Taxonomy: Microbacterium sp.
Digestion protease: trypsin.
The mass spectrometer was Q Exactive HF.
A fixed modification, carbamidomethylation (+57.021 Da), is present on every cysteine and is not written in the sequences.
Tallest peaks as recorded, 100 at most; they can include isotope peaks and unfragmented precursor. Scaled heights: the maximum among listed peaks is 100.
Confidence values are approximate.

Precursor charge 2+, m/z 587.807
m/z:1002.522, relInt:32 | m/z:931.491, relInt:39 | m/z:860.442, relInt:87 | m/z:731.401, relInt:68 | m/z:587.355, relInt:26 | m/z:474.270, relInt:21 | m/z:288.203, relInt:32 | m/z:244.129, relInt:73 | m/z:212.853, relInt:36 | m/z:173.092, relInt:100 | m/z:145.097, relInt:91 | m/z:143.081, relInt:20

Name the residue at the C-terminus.
Arginine [R].

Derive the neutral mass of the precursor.
The value is 1173.599 Da, the product of (m/z − 1.00728) and 2.

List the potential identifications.
TAAAEGTVGELR
Confidence in the match: near certain

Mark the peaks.
y2 (288.203) | y4 (474.270) | y7 (731.401) | y8 (860.442) | y9 (931.491) | y10 (1002.522) | b2 (173.092) | b3 (244.129) | a2 (145.097) | internal AA (143.081)

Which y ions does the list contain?
y2, y4, y7, y8, y9 and y10.